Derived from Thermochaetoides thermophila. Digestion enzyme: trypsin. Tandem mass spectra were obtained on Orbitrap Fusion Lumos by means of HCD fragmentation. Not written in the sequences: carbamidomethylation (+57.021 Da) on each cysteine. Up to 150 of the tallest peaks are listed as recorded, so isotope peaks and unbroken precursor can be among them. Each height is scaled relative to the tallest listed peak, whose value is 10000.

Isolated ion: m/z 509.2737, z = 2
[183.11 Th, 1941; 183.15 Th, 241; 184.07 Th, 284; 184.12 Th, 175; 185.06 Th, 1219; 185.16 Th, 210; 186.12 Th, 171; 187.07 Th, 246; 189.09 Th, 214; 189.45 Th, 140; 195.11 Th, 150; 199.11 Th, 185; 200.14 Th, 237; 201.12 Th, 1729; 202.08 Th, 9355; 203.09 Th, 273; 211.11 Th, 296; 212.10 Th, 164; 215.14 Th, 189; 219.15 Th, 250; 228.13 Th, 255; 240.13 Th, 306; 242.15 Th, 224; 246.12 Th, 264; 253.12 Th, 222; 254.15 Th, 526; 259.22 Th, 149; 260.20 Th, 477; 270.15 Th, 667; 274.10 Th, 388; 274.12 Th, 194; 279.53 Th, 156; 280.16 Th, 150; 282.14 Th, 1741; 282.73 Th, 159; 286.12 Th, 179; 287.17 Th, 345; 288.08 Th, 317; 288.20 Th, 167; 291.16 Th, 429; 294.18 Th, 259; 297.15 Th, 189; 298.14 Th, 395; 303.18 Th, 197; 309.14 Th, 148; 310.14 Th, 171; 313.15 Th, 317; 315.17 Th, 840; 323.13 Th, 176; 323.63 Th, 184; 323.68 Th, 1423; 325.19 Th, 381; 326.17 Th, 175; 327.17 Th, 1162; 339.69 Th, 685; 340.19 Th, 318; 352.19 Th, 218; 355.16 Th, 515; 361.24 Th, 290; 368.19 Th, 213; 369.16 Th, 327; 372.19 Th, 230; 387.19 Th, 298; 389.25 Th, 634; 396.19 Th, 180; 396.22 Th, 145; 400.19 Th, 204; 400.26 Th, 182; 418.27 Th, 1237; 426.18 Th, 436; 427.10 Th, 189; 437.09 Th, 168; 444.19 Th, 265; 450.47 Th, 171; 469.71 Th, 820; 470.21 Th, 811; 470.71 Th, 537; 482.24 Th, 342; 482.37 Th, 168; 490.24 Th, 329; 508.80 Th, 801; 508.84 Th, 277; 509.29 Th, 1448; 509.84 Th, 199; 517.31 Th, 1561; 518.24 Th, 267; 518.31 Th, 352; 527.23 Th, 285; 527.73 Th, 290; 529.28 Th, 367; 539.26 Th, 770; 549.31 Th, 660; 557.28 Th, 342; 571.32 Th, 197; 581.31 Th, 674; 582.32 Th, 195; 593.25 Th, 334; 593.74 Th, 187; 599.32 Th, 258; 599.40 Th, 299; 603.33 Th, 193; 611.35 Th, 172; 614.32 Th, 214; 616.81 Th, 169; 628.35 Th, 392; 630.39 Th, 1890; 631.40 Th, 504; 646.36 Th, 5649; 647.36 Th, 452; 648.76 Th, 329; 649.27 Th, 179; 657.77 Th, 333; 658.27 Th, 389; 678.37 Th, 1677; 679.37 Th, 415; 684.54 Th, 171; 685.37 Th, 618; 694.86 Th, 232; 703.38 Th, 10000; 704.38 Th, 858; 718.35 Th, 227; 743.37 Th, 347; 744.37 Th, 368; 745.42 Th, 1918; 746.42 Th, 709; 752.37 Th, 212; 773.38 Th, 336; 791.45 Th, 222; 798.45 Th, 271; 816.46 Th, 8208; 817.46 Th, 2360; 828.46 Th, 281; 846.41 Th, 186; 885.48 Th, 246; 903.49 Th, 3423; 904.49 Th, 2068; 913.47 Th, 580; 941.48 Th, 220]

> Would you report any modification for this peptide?
No, none.

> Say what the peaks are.
260.20 = y2 +IK, 361.24 = y3 +T, 418.27 = y4 +G, 549.31 = y5 +M, 646.36 = y6 +P, 323.68 = y6++, 703.38 = y7 +G, 352.19 = y7++, 816.46 = y8 +L, 202.08 = b2 +SN, 315.17 = b3 +L, 372.19 = b4 +G, 400.26 = y4-H2O, 628.35 = y6-H2O, 685.37 = y7-H2O, 798.45 = y8-H2O, 913.47 = y9-NH3, 184.07 = b2-H2O, 185.06 = b2-NH3, 297.15 = b3-H2O, 298.14 = b3-NH3, 355.16 = b4-NH3, 287.17 = a3, 200.14 = internal-NL-CO, 215.14 = internal-TI, 228.13 = internal-NL, 286.12 = internal-GPM, 203.09 = b2 isotope, 647.36 = y6 isotope, 704.38 = y7 isotope, 817.46 = y8 isotope

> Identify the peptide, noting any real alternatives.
{"SNLGPMGTIK": 0.99}